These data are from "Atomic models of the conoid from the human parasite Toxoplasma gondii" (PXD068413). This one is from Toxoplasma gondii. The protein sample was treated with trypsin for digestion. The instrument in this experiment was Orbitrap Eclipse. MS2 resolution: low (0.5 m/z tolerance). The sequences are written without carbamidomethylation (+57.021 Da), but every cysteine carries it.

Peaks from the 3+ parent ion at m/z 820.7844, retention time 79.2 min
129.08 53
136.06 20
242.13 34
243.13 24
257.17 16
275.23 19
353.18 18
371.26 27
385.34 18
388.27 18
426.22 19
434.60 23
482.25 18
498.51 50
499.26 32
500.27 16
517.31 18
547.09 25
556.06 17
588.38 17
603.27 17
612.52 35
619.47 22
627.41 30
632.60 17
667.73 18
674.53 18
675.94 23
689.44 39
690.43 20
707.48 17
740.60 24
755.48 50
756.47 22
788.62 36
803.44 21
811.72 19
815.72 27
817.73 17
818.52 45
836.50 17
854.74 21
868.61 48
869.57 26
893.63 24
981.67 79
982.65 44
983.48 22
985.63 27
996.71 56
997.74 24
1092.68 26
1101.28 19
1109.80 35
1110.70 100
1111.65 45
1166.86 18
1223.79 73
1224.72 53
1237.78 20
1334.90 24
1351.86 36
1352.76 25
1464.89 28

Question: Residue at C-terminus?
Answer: K (lysine).

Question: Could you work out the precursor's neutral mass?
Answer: 2459.331 Da [(m/z − 1.00728) × 3].

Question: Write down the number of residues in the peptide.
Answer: It contains 21 residues.

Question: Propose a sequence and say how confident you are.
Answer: KNAALEQLQLQLEYETAELKK [99%]

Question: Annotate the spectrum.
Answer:
1110.70 → y9
981.67 → y8
1223.79 → y10
996.71 → b9
1224.72 → y10 13C
755.48 → b7
498.51 → b5
868.61 → b8
1111.65 → y9 13C
818.52 → y7
982.65 → y8 13C
689.44 → y6
1351.86 → y11
1109.80 → b10 or y19^2
612.52 → y10^2
499.26 → b9^2
627.41 → b6
1464.89 → y12
869.57 → b8 13C
1092.68 → y9-H2O or b10-NH3
1352.76 → y11 13C
740.60 → b13^2
997.74 → b9 13C
675.94 → b12^2
619.47 → b11^2
756.47 → b7 13C
1237.78 → b11
136.06 → Imm-Y
690.43 → y6 13C
275.23 → y2
517.31 → y4
1166.86 → y20^2
385.34 → b4
588.38 → y5

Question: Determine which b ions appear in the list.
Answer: b4, b5, b6, b7, b8, b9, b11, b12 and b13.

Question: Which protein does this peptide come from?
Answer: Uncharacterized protein (TGME49_308860, A0A125YYN9), residues 304 to 324.

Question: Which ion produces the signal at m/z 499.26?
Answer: m/z 499.26 is labelled b9^2, which refers to the first 9 residues (KNAALEQLQ), charge 2+.

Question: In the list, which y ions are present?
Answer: y2, y4, y5, y6, y7, y8, y9, y10, y11, y12 and y20.